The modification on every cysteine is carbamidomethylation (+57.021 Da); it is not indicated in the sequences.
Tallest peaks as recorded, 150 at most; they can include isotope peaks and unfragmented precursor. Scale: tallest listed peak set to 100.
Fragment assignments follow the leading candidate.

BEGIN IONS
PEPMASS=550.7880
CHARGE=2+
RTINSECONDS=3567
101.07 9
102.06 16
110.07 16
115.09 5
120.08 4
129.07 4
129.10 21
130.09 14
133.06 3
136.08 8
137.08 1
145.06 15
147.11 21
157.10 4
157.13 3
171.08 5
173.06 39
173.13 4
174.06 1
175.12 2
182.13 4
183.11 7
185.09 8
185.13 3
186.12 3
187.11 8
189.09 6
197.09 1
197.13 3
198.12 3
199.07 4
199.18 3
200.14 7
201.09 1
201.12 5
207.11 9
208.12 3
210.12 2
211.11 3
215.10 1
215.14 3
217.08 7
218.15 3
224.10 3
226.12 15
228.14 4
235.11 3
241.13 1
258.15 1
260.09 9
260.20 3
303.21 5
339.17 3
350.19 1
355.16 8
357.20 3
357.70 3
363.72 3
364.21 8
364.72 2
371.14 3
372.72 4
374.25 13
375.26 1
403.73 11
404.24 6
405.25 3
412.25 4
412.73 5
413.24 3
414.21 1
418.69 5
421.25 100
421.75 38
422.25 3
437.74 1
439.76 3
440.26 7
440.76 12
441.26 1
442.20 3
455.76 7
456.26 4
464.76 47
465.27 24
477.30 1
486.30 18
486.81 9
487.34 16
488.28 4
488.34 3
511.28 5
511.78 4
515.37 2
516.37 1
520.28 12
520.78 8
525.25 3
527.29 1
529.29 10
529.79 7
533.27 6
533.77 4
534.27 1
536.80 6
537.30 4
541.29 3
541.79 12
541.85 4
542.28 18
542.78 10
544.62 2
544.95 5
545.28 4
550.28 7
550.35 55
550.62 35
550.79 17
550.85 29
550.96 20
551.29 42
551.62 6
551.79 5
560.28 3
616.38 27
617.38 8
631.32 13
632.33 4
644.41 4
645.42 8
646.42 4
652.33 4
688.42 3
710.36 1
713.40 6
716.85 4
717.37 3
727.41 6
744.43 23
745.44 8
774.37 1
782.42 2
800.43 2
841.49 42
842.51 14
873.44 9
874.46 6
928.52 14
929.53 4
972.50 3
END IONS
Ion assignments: 147.11 (y1+ +K); 303.21 (y2+ +R); 374.25 (y3+ +A); 487.34 (y4+ +I); 616.38 (y5+ +E); 744.43 (y6+ +Q); 372.72 (y6++); 841.49 (y7+ +P); 421.25 (y7++); 928.52 (y8+ +S); 464.76 (y8++); 173.06 (b1+ +[Carbamyl]-E); 260.09 (b2+ +S); 129.10 (y1-H2O+); 130.09 (y1-NH3+); 727.41 (y6-NH3+); 363.72 (y6-H2O++); 364.21 (y6-NH3++); 412.25 (y7-H2O++); 412.73 (y7-NH3++); 455.76 (y8-H2O++); 145.06 (a1+); 542.28 (prec-NH3++); 550.79 (prec++); 157.10 (internal SP-CO); 157.13 (internal IA-CO); 185.09 (internal SP); 185.13 (internal IA); 198.12 (internal PQ-CO); 226.12 (internal PQ); 355.16 (internal PQE); 101.07 (immonium Q); 102.06 (immonium E); 174.06 (b1+ isotope); 364.72 (y6-NH3++ isotope); 375.26 (y3+ isotope); 421.75 (y7++ isotope); 422.25 (y7++ 2nd isotope); 456.26 (y8-H2O++ isotope); 465.27 (y8++ isotope); 488.34 (y4+ isotope); 542.78 (prec-NH3++ isotope); 617.38 (y5+ isotope); 745.44 (y6+ isotope); 929.53 (y8+ isotope)
First choice: [Carbamyl]-ESPQEIARK - 99%
Mods: carbamylation on the N-terminus
Chemical formula: C45H77N15O17
Bond coverage: 8 of 8
Source protein: Sorbitol dehydrogenase (SORD, Q00796)
Protein positions: 227-235
Taxon: Homo sapiens
Observed mass: 1099.561 Da
Order not fixed by the main ion series: none

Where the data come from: Source species: Homo sapiens. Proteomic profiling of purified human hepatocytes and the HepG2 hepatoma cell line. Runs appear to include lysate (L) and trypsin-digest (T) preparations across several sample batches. The protein sample was treated with trypsin for digestion. Fragmentation used: HCD.